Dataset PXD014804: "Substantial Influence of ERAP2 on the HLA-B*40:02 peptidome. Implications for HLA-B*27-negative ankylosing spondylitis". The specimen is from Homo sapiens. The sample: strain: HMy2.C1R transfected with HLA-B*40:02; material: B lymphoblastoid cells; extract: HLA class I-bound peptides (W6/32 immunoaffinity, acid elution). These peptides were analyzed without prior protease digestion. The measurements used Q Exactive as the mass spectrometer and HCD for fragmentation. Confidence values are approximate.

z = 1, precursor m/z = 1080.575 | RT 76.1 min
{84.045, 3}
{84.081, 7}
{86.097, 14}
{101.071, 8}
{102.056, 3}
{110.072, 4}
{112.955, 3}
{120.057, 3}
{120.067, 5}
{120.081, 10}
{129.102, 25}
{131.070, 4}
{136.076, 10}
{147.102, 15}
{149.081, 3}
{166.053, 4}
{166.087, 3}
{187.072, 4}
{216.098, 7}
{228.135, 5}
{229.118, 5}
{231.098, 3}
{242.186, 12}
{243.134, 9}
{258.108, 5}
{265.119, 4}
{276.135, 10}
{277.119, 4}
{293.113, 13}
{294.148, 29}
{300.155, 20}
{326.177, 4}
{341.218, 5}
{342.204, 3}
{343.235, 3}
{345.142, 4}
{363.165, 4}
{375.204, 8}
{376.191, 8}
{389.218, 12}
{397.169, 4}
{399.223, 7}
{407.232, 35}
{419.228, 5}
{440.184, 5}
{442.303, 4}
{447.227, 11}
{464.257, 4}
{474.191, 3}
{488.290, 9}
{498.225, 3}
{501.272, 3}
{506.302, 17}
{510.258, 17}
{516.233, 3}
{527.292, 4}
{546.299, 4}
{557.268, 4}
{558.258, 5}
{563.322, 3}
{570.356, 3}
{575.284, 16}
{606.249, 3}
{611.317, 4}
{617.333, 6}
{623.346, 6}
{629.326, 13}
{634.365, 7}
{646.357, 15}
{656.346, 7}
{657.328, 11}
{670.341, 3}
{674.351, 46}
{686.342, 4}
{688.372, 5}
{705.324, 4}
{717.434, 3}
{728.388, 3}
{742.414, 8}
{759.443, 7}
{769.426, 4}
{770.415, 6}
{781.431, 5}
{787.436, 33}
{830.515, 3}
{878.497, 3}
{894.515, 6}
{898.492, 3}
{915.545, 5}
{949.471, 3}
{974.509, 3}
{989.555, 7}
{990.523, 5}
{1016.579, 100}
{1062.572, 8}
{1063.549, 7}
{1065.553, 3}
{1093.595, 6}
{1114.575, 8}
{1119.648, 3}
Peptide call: GELFQVLKM[+15.9949]
Match confidence: 99%
Elemental formula: C49H81N11O14S; Theoretical neutral mass: 1079.5685 Da; Intensity explained: 61%; Cleavages seen: 7 of 8; Measured neutral mass: 1079.568 Da
Assignments:
* 84.045 = immonium E-H2O
* 84.081 = immonium K-NH3
* 86.097 = immonium L/I
* 101.071 = immonium Q
* 102.056 = immonium E
* 120.081 = immonium F
* 166.053 = y1
* 187.072 = b2
* 294.148 = y2
* 300.155 = b3
* 341.218 = int QVL
* 343.235 = y3-CH4SO
* 375.204 = int FQV
* 389.218 = int LFQ
* 407.232 = y3
* 419.228 = a4
* 442.303 = y4-CH4SO
* 447.227 = b4
* 488.290 = y4-H2O
* 506.302 = y4
* 557.268 = b5-H2O
* 558.258 = b5-NH3
* 575.284 = b5
* 617.333 = y5-NH3
* 634.365 = y5
* 646.357 = a6
* 656.346 = b6-H2O
* 657.328 = b6-NH3
* 674.351 = b6
* 717.434 = y6-CH4SO
* 759.443 = a7
* 769.426 = b7-H2O
* 770.415 = b7-NH3
* 781.431 = y6
* 787.436 = b7
* 830.515 = y7-CH4SO
* 894.515 = y7
* 898.492 = b8-NH3
* 915.545 = b8
* 1016.579 = precursor-CH4SO
* 1062.572 = precursor-H2O
* 1063.549 = precursor-NH3